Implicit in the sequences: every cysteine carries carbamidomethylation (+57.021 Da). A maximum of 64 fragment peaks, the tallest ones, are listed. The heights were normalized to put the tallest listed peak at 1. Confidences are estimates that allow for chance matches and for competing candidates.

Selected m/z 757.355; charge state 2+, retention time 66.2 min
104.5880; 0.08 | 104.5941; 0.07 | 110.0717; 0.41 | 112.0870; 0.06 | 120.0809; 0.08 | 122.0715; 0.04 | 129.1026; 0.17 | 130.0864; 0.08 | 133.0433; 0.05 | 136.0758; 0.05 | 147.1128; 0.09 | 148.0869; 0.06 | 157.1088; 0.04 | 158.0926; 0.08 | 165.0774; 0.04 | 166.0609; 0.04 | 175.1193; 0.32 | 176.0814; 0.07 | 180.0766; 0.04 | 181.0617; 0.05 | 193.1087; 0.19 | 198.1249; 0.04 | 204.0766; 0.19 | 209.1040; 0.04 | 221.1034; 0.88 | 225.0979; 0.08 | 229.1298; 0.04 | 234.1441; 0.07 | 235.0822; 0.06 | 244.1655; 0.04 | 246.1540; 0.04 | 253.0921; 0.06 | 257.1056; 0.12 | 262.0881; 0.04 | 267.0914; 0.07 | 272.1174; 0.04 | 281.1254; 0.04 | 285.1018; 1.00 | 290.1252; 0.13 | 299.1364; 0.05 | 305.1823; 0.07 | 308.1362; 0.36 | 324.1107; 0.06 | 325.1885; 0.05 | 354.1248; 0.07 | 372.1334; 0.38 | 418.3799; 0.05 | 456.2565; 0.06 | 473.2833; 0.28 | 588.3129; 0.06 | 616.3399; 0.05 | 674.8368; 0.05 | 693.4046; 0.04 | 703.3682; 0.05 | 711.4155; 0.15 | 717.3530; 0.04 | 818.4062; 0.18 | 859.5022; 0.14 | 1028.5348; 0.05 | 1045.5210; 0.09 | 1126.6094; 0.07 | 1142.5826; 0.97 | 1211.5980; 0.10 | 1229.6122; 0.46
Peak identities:
y1: 175.1193
y2: 246.1540
y4: 473.2833
y5: 588.3129
y6: 717.3530
y7: 818.4062
y9: 1045.5210
y10: 1142.5826
y11: 1229.6122
b2: 285.1018
b3: 372.1334
y1-H2O: 157.1088
y1-NH3: 158.0926
y2-NH3: 229.1298
y4-NH3: 456.2565
y11-H2O: 1211.5980
y12-H2O++: 674.8368
b2-CH4SO: 221.1034
b2-H2O: 267.0914
b3-CH4SO: 308.1362
b3-H2O: 354.1248
a2: 257.1056
internal HS: 225.0979
internal SPN-H2O: 281.1254
internal SPN: 299.1364
internal PNL: 325.1885
Imm-H: 110.0717
Imm-R-NH3: 112.0870
Top hit: M[+15.9949]HSPNLTEDNIAR, probability 99%
Mods: oxidation on M1 | Calculated monoisotopic mass: 1512.6991 Da | Share of listed intensity explained: 71% | Backbone bonds with an ion: 9 of 12

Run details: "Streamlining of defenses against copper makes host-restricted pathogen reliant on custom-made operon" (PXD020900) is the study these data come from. The biological material was derived from Bordetella bronchiseptica. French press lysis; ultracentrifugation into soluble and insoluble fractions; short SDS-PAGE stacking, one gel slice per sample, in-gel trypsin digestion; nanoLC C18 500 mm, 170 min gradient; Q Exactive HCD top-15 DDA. Recorded for this sample: material: cells; medium: Stainer-Scholte medium. The proteins were cleaved with trypsin. Source instrument: Q Exactive.